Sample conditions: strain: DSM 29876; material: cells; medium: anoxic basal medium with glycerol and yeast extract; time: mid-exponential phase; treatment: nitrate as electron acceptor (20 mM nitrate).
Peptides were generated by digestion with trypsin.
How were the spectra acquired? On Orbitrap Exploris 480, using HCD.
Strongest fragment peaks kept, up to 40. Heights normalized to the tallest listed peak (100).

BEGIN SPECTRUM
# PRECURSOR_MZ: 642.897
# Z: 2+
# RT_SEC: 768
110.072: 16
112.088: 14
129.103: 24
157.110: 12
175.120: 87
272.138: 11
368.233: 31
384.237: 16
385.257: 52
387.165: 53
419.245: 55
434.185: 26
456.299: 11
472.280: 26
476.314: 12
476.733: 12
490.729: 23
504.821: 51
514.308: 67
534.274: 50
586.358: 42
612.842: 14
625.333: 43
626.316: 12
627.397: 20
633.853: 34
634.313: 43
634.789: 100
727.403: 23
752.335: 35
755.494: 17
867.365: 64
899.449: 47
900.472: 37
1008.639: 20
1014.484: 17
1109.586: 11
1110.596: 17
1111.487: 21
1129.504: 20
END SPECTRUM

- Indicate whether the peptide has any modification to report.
  None.

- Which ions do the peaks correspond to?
  immonium R-NH3 = 112.088, y(1)-H2O = 157.110, y(1) = 175.120, y(9)++ = 476.314, y(10)++ = 504.821, y(5) = 514.308, y(11)++ = 586.358, y(6) = 627.397, y(7) = 755.494, y(10) = 1008.639

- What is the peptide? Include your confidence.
  IYGPVKLPGKGR
Assignment confidence: 99%
Probably co-isolated: RDDLHDDLMR [z=2] - b(2) = 272.138, b(3) = 387.165, y(3) = 419.245, y(4) = 534.274, b(6) = 752.335, b(7) = 867.365, y(7) = 899.449, b(9) = 1111.487, y(9) = 1129.504